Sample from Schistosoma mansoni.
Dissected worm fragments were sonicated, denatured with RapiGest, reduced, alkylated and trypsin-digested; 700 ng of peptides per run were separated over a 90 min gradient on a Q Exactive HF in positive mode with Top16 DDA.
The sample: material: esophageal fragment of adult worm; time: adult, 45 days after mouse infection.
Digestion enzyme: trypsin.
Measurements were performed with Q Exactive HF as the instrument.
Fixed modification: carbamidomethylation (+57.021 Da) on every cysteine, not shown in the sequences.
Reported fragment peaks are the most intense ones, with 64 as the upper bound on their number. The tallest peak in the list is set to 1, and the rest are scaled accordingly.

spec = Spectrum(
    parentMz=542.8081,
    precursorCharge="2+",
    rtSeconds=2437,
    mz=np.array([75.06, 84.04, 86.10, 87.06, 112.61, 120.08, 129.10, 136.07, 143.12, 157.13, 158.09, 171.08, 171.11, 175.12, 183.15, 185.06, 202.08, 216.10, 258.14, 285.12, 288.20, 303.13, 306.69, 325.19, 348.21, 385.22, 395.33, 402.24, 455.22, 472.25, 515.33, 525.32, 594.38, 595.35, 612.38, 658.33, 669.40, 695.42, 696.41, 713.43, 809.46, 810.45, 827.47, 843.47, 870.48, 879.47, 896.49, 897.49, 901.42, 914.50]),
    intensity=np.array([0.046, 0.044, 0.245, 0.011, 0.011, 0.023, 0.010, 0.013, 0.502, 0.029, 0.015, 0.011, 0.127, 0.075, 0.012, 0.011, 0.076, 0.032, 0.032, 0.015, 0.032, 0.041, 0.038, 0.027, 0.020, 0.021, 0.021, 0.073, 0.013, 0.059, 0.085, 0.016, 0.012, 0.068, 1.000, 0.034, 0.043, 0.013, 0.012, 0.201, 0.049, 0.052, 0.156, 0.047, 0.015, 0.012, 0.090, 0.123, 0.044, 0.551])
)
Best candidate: GISNTPINLR
Estimated confidence: 99%
Modifications: none
Precursor mass error: -1.9 ppm
Explained intensity: 88%
Neutral mass: 1083.602 Da
Residues whose order the peaks leave open: G1-I2
Identified fragments: 86.10 L/I immonium, 87.06 N immonium, 143.12 a2, 158.09 y1-NH3, 171.11 b2, 175.12 y1, 202.08 int(SN), 216.10 int(NT), 258.14 b3, 285.12 int(SNT-H2O), 288.20 y2, 303.13 int(SNT), 306.69 y5++, 325.19 int(PIN), 348.21 y6-H2O++, 385.22 y3-NH3, 402.24 y3, 455.22 b5-H2O, 515.33 y4, 595.35 y5-NH3, 612.38 y5, 695.42 y6-H2O, 713.43 y6, 809.46 y7-H2O, 810.45 y7-NH3, 827.47 y7, 896.49 y8-H2O, 897.49 y8-NH3, 914.50 y8